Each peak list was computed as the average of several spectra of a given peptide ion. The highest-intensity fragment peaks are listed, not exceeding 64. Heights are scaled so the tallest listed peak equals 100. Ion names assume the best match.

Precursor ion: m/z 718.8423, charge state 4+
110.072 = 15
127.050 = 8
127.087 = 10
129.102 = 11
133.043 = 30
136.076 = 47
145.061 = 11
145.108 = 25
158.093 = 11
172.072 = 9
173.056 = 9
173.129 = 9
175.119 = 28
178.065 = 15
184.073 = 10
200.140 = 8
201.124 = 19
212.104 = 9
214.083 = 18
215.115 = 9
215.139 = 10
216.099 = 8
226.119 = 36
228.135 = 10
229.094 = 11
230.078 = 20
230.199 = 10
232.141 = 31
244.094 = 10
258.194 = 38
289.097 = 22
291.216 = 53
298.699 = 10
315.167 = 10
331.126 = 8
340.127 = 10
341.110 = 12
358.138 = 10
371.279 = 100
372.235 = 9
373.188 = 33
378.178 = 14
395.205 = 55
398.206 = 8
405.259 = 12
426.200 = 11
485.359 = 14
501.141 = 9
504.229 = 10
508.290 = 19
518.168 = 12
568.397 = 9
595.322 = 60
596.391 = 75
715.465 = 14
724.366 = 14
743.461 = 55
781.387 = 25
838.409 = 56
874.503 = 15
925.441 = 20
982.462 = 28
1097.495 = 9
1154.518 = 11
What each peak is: 175.119: y_1 +R; 232.141: y_2 +G; 395.205: y_3 +Y; 508.290: y_4 +I; 595.322: y_5 +S; 724.366: y_6 +E; 781.387: y_7 +G; 838.409: y_8 +G; 925.441: y_9 +S; 982.462: y_10 +G; 258.194: b_1 +[+144.1021]-I; 371.279: b_2 +I; 596.391: b_4 +PQ; 743.461: b_5 +F; 874.503: b_6 +M; 158.093: y_1-NH3; 215.115: y_2-NH3; 378.178: y_3-NH3; 230.199: a_1; 568.397: a_4; 715.465: a_5; 127.050: internal-GS-H2O; 145.061: internal-GS; 172.072: internal-NG; 173.056: internal-GD; 173.129: internal-SI-CO; 201.124: internal-SI; 215.139: internal-IT; 216.099: internal-TN; 226.119: internal-PQ; 229.094: internal-GNG; 230.078: internal-GGD; 244.094: internal-GGE; 289.097: internal-C[+57.0215]Q; 331.126: internal-SGGE; 358.138: internal-QGGD; 373.188: internal-PQF; 504.229: internal-PQFM; 133.043: immonium C(cam); 136.076: immonium Y; 145.108: intact tag
Candidate peptides:
1) [+144.1021]-IIPQFMC[+57.0215]QGGDITNGNGSGGESIYGR | 0.99
Modifications: an iTRAQ 4-plex tag on the N-terminus and carbamidomethylation on C7
Formula: C118[13C]3H190N35[15N]O41S2
Monoisotopic mass: 2871.3402 Da
Bonds covered: 15 of 25
Residues the ladder does not order: P3-Q4, C7-N16

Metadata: Sample origin: Plasmodium falciparum. Fragmentation technique: HCD.